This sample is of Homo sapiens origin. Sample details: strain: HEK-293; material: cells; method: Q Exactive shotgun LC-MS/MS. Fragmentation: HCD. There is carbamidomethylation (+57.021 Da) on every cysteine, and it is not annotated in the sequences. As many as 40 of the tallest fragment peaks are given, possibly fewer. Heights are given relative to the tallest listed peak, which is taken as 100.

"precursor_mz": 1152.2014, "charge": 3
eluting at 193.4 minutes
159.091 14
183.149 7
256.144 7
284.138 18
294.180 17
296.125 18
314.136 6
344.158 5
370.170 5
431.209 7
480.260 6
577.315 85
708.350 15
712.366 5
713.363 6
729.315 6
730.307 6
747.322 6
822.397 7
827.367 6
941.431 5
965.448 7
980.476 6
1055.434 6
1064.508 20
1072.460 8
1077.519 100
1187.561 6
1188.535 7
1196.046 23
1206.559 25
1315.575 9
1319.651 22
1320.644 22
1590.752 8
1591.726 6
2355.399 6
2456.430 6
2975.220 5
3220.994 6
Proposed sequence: GYNPDTVAFVPISGWNGDNMLEPSANMPWFK (probable, 90%)
Mods: none | Monoisotopic mass: 3453.5798 Da | Precursor error: +0.7 ppm | Share of listed intensity explained: 82% | Cleavages seen: 12 of 30 | Observed mass: 3453.582 Da | Order taken from the database: G1-V7, A8-F9, P11-M20, S24-A25, F30-K31
Fragment matches: 159.091: imm(W), 256.144: internal PW-CO, 284.138: internal PW, 294.180: y(2), 296.125: internal PDT-H2O, 314.136: internal PDT, 370.170: internal PSAN, 431.209: internal PWF, 480.260: y(3), 577.315: y(4), 708.350: y(5), 729.315: b(7)-H2O, 730.307: b(7)-NH3, 747.322: b(7), 822.397: y(6), 965.448: b(9), 980.476: y(8), 1064.508: b(10), 1077.519: y(9), 1188.535: y(10)-H2O, 1196.046: y(21)²⁺, 1206.559: y(10), 1319.651: y(11), 1320.644: y(11) 13C